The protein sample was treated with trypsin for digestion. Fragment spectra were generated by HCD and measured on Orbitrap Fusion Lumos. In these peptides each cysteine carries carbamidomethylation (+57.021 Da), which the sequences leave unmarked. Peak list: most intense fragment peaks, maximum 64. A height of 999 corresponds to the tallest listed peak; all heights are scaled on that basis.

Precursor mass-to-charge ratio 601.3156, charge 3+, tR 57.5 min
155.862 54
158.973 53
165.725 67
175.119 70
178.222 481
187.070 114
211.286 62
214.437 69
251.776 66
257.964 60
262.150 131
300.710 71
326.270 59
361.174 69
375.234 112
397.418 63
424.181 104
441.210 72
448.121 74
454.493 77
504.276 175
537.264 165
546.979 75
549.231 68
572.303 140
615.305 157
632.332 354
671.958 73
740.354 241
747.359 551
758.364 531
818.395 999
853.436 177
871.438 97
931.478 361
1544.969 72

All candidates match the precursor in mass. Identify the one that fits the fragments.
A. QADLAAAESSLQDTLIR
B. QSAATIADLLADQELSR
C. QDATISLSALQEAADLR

QSAATIADLLADQELSR, option B. How many b and y ions does each candidate match? 1 for A, 10 for B and 1 for C.

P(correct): 99%
Fragment annotation:
175.119	y1
187.070	AD internal
262.150	y2
375.234	y3
441.210	b5-18
504.276	y4
572.303	b6
615.305	y5-17
632.332	y5
740.354	b8-18
747.359	y6
758.364	b8
818.395	y7
853.436	b9-18
931.478	y8